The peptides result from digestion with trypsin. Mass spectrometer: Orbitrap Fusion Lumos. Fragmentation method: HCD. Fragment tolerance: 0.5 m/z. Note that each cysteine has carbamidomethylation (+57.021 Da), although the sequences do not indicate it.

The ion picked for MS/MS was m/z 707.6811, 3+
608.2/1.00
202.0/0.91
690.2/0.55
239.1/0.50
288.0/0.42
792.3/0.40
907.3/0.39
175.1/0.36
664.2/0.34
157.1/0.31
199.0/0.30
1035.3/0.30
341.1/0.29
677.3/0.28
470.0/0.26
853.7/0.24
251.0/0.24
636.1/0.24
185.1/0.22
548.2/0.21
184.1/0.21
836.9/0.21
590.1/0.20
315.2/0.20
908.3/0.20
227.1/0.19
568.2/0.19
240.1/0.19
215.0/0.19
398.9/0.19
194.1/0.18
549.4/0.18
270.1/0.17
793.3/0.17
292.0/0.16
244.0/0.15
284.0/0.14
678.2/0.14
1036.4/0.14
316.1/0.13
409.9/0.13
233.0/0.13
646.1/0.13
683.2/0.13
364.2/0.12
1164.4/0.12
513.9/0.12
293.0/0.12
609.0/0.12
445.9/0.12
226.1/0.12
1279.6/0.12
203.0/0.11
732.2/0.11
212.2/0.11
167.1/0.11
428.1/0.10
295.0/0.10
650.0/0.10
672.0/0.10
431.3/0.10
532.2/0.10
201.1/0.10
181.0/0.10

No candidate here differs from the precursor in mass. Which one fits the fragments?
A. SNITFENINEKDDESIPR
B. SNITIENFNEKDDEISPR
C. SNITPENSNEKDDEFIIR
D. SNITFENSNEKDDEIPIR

Selected: C, SNITPENSNEKDDEFIIR.

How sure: confident
Fragment annotation: y1-18 = 157.1 | y1 = 175.1 | y3^2 = 201.1 | b2 = 202.0 | y2 = 288.0 | b3 = 315.2 | y4 = 548.2 | b11^2 = 608.2 | y5 = 677.3 | y5 iso1 = 678.2 | y11^2 = 683.2 | y6 = 792.3 | y6 iso1 = 793.3 | y7 = 907.3 | y7 iso1 = 908.3 | y8 = 1035.3 | y8 iso1 = 1036.4 | y9 = 1164.4